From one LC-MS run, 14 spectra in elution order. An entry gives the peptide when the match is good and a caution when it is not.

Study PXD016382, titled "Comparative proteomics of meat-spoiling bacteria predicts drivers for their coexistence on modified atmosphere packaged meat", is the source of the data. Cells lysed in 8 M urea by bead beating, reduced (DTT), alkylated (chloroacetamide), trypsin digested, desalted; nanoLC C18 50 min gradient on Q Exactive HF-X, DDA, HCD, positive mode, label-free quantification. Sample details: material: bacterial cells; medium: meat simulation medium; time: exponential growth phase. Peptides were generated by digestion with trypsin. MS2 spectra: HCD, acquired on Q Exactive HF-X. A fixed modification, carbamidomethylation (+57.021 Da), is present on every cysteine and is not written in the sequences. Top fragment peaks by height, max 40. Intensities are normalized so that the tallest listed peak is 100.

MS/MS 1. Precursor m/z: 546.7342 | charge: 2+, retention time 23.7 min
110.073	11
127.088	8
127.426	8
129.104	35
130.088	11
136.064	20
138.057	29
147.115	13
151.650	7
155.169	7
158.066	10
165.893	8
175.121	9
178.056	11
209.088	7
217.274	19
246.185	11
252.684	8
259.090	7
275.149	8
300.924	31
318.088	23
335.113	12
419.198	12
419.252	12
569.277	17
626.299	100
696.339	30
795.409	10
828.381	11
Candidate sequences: unassigned
Precursor neutral mass: 1091.454 Da

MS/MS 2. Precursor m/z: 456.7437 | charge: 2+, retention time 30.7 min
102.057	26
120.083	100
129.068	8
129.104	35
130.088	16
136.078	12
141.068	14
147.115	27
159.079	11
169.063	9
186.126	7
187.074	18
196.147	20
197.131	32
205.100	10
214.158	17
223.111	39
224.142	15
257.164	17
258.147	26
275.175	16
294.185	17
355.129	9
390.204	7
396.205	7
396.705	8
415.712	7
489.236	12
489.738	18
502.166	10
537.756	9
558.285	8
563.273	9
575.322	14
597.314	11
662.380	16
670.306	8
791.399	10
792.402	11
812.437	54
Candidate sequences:
- SYTTAEIK (45%)
Precursor neutral mass: 911.473 Da
Annotated peaks:
| m/z | ion |
|---|---|
| 223.111 | a2 |
| 147.115 | y1 |
| 130.088 | y1-NH3 |
| 662.380 | y6 |
| 136.078 | immonium Y |

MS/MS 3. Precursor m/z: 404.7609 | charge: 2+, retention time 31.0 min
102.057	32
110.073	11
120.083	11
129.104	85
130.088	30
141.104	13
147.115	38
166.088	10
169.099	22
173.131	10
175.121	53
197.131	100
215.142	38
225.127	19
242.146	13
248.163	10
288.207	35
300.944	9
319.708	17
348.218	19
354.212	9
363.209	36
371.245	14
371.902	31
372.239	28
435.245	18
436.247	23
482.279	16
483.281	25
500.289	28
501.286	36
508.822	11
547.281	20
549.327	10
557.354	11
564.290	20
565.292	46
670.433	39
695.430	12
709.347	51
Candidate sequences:
- IGHGIALK (55%)
Precursor neutral mass: 807.507 Da
Annotated peaks:
| m/z | ion |
|---|---|
| 147.115 | y1 |
| 130.088 | y1-NH3 |
| 348.218 | y7++ |
| 319.708 | y6++ |
| 695.430 | y7 |
| 110.073 | immonium H |

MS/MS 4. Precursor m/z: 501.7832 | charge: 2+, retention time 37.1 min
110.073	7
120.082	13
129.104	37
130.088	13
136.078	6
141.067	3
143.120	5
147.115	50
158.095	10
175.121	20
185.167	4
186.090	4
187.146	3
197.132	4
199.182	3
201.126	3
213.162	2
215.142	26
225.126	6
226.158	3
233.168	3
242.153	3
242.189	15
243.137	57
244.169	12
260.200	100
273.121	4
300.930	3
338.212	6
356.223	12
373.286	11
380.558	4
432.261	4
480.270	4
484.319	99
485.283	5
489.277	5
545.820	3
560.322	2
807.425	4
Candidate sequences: none found
Precursor neutral mass: 1001.552 Da

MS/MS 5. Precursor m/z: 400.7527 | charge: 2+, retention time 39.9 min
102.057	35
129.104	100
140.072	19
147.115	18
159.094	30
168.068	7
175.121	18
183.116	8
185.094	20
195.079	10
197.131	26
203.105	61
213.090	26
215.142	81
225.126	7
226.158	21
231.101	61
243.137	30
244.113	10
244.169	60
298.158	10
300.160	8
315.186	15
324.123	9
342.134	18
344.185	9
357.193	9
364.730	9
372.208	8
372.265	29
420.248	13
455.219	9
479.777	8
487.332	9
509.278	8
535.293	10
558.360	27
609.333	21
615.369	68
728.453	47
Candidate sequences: none found
Precursor neutral mass: 799.491 Da

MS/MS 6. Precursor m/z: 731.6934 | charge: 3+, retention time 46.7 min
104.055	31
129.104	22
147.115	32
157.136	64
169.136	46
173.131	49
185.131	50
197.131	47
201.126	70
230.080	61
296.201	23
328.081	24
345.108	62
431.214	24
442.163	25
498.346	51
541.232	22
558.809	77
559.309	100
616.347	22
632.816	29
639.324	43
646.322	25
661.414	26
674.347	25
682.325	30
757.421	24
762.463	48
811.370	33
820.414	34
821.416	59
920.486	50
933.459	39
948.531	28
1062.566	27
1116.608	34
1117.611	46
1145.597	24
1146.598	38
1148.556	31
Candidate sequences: no reliable match
Precursor neutral mass: 2192.058 Da

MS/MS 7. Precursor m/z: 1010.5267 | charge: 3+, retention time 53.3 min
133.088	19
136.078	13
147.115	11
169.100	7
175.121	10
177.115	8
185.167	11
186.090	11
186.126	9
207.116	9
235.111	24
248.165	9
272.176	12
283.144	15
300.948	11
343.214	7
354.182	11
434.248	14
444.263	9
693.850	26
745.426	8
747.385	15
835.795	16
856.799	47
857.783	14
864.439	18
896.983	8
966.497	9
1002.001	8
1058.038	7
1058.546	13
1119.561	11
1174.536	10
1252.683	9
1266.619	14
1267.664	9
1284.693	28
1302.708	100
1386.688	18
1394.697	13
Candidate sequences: not identified
Precursor neutral mass: 3028.558 Da

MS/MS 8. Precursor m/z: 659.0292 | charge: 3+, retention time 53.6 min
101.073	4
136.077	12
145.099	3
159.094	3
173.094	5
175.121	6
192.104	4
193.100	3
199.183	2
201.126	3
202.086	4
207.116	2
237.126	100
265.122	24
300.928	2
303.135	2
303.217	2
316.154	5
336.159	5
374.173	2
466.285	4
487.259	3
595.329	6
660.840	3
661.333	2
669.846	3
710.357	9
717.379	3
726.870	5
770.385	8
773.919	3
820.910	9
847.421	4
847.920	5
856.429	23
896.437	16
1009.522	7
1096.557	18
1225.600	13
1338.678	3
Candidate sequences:
- SDLIILTGGLGPTKDDMTK (60%)
Precursor neutral mass: 1974.066 Da
Annotated peaks:
| m/z | ion |
|---|---|
| 316.154 | b3 |
| 660.840 | y13++ |
| 773.919 | y15++ |
| 717.379 | y14++ |

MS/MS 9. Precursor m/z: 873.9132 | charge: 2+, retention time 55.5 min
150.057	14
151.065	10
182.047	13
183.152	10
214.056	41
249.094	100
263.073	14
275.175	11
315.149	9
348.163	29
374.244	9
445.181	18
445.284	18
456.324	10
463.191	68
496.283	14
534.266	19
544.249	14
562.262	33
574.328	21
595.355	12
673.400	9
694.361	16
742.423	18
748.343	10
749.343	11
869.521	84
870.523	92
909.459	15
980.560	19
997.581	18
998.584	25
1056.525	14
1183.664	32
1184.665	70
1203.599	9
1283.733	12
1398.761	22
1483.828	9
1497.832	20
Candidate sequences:
- EEVDAFFSQPFSSTR (65%)
Precursor neutral mass: 1745.812 Da
Annotated peaks:
| m/z | ion |
|---|---|
| 694.361 | y6 |
| 909.459 | y8 |
| 1056.525 | y9 |
| 1203.599 | y10 |

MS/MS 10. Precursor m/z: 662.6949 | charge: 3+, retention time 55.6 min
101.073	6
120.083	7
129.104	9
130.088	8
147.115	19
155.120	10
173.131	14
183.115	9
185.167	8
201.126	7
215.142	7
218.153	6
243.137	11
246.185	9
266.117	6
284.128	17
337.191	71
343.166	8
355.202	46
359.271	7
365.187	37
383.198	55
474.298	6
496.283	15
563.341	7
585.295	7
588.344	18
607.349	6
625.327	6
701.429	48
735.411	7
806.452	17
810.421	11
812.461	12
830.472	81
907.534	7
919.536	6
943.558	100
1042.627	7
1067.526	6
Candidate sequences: no peptide assigned
Precursor neutral mass: 1985.063 Da

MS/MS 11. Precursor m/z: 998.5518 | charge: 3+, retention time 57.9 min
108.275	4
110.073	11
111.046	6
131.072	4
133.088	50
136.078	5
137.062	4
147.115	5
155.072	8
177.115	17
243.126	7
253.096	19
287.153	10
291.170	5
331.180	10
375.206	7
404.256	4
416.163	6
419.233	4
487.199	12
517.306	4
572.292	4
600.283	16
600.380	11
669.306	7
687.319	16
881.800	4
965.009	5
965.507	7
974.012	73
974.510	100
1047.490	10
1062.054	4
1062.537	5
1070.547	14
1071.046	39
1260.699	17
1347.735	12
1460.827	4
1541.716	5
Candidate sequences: none found
Precursor neutral mass: 2992.634 Da

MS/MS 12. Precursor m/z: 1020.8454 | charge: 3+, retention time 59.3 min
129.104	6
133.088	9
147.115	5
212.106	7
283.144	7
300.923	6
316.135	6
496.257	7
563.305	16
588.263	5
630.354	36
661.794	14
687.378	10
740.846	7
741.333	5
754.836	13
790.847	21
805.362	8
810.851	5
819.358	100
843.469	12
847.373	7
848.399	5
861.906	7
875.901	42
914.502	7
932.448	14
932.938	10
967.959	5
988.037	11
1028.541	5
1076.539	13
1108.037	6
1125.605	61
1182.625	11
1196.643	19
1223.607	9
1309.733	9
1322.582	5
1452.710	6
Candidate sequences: no reliable match
Precursor neutral mass: 3059.514 Da

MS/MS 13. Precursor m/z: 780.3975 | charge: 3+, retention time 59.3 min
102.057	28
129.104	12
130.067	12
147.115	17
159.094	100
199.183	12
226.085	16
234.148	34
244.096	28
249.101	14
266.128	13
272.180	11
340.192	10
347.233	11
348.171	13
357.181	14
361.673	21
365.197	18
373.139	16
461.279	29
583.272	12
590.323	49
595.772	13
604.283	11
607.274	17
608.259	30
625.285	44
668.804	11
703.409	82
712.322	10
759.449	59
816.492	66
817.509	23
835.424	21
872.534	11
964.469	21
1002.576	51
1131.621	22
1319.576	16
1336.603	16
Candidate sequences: none found
Precursor neutral mass: 2338.171 Da

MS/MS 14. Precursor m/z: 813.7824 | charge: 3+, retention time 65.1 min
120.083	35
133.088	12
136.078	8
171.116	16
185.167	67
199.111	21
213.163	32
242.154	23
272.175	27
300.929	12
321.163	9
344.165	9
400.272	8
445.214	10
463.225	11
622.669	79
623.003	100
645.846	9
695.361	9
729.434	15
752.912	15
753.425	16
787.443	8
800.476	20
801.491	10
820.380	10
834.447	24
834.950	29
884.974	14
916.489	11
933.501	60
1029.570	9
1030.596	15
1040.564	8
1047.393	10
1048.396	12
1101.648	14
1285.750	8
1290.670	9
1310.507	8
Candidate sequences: unknown
Precursor neutral mass: 2438.325 Da